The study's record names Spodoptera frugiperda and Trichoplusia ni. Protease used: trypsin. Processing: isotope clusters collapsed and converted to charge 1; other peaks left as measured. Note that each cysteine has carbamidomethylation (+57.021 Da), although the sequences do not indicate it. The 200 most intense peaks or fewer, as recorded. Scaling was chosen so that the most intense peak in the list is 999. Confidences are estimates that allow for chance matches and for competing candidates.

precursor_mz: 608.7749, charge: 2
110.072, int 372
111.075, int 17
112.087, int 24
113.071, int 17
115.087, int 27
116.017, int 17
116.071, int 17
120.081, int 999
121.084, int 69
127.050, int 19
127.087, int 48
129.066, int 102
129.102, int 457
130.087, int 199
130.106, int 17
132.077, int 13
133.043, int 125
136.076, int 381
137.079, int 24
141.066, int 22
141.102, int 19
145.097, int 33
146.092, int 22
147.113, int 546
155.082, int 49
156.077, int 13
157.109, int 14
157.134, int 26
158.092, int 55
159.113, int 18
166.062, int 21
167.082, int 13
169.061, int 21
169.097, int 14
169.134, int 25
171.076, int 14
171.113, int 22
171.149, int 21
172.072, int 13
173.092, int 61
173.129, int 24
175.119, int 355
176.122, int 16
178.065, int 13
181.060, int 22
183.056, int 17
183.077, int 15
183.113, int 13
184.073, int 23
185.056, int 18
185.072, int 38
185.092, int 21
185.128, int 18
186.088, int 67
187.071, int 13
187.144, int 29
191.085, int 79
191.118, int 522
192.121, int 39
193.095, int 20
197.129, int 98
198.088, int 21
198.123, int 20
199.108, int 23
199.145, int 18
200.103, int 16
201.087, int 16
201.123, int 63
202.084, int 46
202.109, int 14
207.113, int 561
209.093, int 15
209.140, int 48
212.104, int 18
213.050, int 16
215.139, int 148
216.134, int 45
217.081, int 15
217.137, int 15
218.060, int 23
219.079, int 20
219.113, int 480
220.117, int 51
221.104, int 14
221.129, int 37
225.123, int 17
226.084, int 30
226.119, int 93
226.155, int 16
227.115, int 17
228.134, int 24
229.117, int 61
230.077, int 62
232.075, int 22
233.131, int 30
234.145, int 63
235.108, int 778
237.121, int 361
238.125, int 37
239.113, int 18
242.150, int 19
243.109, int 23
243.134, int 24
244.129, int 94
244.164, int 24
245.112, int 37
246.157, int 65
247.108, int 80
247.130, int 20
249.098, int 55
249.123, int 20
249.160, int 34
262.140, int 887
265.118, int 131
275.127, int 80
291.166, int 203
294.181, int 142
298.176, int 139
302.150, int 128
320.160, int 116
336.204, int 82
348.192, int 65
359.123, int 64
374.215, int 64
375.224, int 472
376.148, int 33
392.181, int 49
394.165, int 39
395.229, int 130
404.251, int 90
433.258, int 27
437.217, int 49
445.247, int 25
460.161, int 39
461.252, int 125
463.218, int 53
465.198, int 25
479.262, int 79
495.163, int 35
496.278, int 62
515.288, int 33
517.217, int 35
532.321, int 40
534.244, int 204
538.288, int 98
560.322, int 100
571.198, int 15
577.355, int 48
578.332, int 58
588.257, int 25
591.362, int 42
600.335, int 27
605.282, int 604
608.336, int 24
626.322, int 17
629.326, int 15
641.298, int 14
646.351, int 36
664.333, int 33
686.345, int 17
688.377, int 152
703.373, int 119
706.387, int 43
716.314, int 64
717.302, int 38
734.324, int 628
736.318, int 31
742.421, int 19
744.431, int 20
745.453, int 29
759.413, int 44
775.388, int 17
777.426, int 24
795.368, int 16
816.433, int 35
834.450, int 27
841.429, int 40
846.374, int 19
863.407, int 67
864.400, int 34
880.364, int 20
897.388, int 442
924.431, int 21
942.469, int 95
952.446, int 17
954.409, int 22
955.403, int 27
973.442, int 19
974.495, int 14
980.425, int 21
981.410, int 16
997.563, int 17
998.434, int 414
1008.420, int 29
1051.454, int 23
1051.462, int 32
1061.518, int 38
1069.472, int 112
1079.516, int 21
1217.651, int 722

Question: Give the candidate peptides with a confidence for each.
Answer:
1. FATYEACQAR (almost certain)

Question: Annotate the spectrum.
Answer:
imm. R-NH3	112.087
imm. F	120.081
imm. F isotope	121.084
imm. C(cam)	133.043
imm. Y	136.076
imm. Y isotope	137.079
y1-H2O	157.109
y1-NH3	158.092
y1	175.119
y1 isotope	176.122
a2	191.118
a2 isotope	192.121
b2	219.113
b2 isotope	220.117
y2	246.157
b3-H2O	302.150
b3	320.160
y3	374.215
internal-ATYE	465.198
y4-NH3	517.217
y4	534.244
y5-NH3	588.257
y5	605.282
y6-H2O	716.314
y6-NH3	717.302
y6	734.324
y7-NH3	880.364
y7	897.388
y8-H2O	980.425
y8-NH3	981.410
y8	998.434
y9-H2O	1051.462
y9	1069.472

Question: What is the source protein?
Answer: Mitoferrin isoform X1 (LOC118270814, A0A9R0D6W0, Spodoptera frugiperda), residues 181 to 190 (not unique: other genes encoding it, 2).

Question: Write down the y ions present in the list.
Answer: y1, y2, y3, y4, y5, y6, y7, y8 and y9.

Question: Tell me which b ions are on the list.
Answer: b2 and b3.

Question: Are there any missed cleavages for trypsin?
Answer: Missed cleavages: none.